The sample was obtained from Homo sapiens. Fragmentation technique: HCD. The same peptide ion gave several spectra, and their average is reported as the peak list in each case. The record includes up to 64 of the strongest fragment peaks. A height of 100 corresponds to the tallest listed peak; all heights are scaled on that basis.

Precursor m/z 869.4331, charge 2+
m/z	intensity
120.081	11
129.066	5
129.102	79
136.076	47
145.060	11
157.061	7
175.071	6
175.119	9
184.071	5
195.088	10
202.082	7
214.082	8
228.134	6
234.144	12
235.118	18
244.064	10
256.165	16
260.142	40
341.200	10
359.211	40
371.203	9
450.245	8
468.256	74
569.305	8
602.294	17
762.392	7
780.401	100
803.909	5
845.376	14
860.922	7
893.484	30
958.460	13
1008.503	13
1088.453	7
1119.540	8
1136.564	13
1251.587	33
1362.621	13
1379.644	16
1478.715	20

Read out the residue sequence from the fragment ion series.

The precursor sits at m/z 869.4331 with charge 2+, so the neutral mass is 1736.852 Da.

y series (read from the C-terminus; start 19.018, water plus a proton):
y2 234.144: +215.126 = perhaps K + S (order unknown)
y3 371.203: +137.059 = H
y4 468.256: +97.053 = P
y5 569.305: +101.049 = T
y7 780.401: +211.096 = perhaps N + P (order unknown)
y8 893.484: +113.083 = L/I
y9 1008.503: +115.019 = D
y10 1136.564: +128.061 = Q
y11 1251.587: +115.023 = D
y12 1379.644: +128.057 = Q
y13 1478.715: +99.071 = V
From the last y ion to the whole peptide (MH+): 259.14 = perhaps K + M (order unknown)

b series read N-terminus first; origin at a proton (1.007):
b2 260.142: +259.135 = perhaps K + M (order unknown)
b3 359.211: +99.069 = V
b5 602.294: +243.083 = perhaps D + Q, or E + N, or G + W (order unknown)
b7 845.376: +243.082 = perhaps D + Q, or E + N, or G + W (order unknown)
b8 958.460: +113.084 = L/I

Partial sequence: {259.135}VQDQDL{211.096}TPH{215.126}. Any L could be I.

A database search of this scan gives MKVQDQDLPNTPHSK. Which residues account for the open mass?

- MK: calculated 259.135, observed 259.135
- PN: calculated 211.096, observed 211.096
- SK: calculated 215.127, observed 215.126
Total: 1736.852 Da calculated, 1736.852 Da from the precursor.

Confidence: almost certain, 99%
Assigned peaks: y7 at 780.401, y1-H2O at 129.102, y4 at 468.256, b2 at 260.142, b3 at 359.211, y11 at 1251.587, y8 at 893.484, y13 at 1478.715, internal-PH at 235.118, b5 at 602.294, y12 at 1379.644, b7 at 845.376, y12-NH3 at 1362.621, y10 at 1136.564, y9 at 1008.503, b8 at 958.460, y2 at 234.144, b3-H2O at 341.200, y3 at 371.203, y4-H2O at 450.245, y5 at 569.305, y10-NH3 at 1119.540, precursor-NH3(2+) at 860.922, y7-H2O at 762.392, internal-VQ at 228.134, y14(2+) at 803.909